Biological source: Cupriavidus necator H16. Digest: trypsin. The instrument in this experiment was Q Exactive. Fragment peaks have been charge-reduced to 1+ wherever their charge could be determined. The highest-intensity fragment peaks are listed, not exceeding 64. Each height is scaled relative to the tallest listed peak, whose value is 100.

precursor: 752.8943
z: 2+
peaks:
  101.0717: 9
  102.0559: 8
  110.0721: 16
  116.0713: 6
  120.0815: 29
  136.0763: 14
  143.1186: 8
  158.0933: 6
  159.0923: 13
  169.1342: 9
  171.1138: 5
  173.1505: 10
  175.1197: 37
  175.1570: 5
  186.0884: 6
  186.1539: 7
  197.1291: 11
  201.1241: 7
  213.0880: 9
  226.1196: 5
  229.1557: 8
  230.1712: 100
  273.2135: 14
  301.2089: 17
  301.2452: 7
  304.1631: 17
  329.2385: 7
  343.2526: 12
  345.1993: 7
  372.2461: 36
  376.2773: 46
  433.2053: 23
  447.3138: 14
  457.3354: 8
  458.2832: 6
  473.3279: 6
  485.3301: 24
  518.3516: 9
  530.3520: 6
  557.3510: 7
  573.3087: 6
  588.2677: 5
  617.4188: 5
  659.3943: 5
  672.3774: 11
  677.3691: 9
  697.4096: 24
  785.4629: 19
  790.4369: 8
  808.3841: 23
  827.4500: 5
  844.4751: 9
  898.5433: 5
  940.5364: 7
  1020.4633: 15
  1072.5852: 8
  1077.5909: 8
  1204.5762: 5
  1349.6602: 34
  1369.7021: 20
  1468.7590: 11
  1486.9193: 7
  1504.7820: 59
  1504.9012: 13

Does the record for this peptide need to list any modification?
Yes, modified as follows: a TMT 6/10/11-plex tag on the N-terminus.

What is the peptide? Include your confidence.
[TMT6plex]-AALPDFLDEER
Probability correct: 99%

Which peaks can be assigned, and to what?
intact tag 230.1712
prec 1504.7820
y1 175.1197
b2 372.2461
imm F 120.0815
b3 485.3301
b5 697.4096
y3 433.2053
y6 808.3841
y2 304.1631
b1 301.2089
y8 1020.4633
a1 273.2135
b6 844.4751
imm E 102.0559
b8 1072.5852
a3 457.3354
y1-NH3 158.0933
y10 1204.5762
internal PDFLD 588.2677

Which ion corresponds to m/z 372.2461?
The signal at m/z 372.2461 is annotated b2: the first 2 residues (AA), charge 1+.

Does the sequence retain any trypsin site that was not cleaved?
It has none.